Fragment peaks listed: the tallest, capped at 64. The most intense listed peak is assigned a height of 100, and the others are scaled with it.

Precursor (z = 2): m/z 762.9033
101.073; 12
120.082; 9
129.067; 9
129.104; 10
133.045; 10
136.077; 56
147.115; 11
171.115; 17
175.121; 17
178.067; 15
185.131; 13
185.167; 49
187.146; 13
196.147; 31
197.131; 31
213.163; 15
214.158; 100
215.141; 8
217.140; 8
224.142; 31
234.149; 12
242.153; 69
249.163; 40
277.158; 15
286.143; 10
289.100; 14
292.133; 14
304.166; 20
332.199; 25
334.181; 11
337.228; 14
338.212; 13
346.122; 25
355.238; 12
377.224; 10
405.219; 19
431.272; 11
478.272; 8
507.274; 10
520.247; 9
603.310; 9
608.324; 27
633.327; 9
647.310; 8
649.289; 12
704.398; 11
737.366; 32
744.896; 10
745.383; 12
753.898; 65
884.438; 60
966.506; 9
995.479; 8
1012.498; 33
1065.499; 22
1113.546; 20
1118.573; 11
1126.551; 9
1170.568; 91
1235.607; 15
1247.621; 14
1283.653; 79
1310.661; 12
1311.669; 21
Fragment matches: a1 = 101.073 | immonium F = 120.082 | int. IG = 171.115 | y1 = 175.121 | a2 = 214.158 | b2-H2O = 224.142 | b2 = 242.153 | b3-H2O = 337.228 | b3-NH3 = 338.212 | b3 = 355.238 | y4 = 507.274 | y5 = 608.324 | y11-H2O^2 = 633.327 | y6 = 737.366 | parent-H2O^2 = 753.898 | y7 = 884.438 | y8-NH3 = 995.479 | y8 = 1012.498 | y9 = 1113.546 | y10 = 1170.568 | y11 = 1283.653
Possible peptides:
1) QIIGTQFETNFAR: 99%
Formula: C68H105N19O21
Share of listed intensity explained: 51%
Backbone bonds with an ion: 9 of 12
Neutral mass: 1523.792 Da
Residues the ladder does not order: Q1-I2, N10-A12

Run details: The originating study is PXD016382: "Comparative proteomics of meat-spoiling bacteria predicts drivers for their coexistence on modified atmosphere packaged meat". Sample conditions: material: bacterial cells; medium: meat simulation medium; time: exponential growth phase. Digestion enzyme: trypsin. MS/MS on Q Exactive HF-X, fragmentation by HCD.